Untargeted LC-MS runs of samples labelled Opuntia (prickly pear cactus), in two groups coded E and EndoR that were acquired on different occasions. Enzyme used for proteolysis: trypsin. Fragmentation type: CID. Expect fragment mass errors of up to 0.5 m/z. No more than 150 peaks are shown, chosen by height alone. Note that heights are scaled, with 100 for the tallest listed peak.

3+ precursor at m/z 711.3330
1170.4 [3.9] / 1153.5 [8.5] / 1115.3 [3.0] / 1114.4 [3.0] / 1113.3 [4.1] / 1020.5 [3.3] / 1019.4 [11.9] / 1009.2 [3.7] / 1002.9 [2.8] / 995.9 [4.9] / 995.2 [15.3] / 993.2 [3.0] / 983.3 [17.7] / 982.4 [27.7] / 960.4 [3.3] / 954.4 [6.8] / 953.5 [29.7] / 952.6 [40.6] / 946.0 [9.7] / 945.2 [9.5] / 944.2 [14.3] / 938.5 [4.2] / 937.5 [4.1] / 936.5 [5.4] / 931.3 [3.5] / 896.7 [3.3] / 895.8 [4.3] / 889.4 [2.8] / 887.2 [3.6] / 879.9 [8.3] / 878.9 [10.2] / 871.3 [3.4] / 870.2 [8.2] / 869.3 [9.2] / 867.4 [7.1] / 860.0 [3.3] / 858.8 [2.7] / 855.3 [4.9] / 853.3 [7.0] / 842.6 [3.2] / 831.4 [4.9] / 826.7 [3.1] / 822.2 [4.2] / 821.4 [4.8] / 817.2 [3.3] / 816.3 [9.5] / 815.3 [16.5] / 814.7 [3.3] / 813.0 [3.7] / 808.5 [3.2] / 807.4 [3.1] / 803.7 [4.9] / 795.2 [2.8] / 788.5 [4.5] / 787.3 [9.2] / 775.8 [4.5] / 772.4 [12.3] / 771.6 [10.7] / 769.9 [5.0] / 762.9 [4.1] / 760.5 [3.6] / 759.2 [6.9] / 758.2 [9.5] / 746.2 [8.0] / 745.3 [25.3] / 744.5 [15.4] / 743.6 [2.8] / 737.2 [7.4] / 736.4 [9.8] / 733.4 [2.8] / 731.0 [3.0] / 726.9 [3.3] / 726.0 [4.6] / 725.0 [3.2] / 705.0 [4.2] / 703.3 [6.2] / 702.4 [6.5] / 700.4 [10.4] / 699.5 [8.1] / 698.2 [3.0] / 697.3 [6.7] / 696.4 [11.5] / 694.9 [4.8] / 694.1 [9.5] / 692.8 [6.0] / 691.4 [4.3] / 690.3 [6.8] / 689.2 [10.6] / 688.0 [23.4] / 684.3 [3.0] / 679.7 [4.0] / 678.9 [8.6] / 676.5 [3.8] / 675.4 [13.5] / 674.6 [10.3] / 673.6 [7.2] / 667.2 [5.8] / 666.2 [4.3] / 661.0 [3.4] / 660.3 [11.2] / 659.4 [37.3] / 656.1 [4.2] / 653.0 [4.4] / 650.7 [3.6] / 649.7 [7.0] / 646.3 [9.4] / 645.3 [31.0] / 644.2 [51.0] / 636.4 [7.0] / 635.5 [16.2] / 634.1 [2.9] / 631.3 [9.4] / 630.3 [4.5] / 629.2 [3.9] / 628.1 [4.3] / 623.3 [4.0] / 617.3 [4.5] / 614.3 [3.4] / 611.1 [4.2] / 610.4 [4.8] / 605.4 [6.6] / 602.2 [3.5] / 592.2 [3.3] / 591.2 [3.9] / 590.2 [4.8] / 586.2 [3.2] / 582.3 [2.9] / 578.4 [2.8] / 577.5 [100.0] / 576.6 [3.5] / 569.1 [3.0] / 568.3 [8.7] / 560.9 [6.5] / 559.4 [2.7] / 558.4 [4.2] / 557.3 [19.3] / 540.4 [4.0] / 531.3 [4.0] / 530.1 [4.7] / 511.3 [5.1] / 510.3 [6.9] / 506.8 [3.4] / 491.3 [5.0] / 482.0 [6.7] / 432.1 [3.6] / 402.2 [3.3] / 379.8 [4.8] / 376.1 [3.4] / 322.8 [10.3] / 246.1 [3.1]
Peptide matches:
#1 DIFDVEGHVTGFGNPDWAR, 99%
PTMs: none
Formula: C96H134N26O30
Error: +0.6 ppm
Residues the ladder does not order: D1-I2, D4-V5, E6-T10, P15-D16, A18-R19
Fragment matches: 246.1 is y2, 432.1 is y3, 644.2 is y5, 322.8 is y5^2, 758.2 is y6, 815.3 is y7, 1019.4 is y9, 878.9 is y16^2, 952.6 is y17^2, 635.5 is y17^3, 376.1 is b3, 590.2 is b5, 557.3 is b10^2, 1170.4 is b11, 659.4 is b12^2, 688.0 is b13^2, 745.3 is b14^2, 678.9 is y12^2 or b13-H2O^2, 816.3 is y7 13C, 1020.5 is y9 13C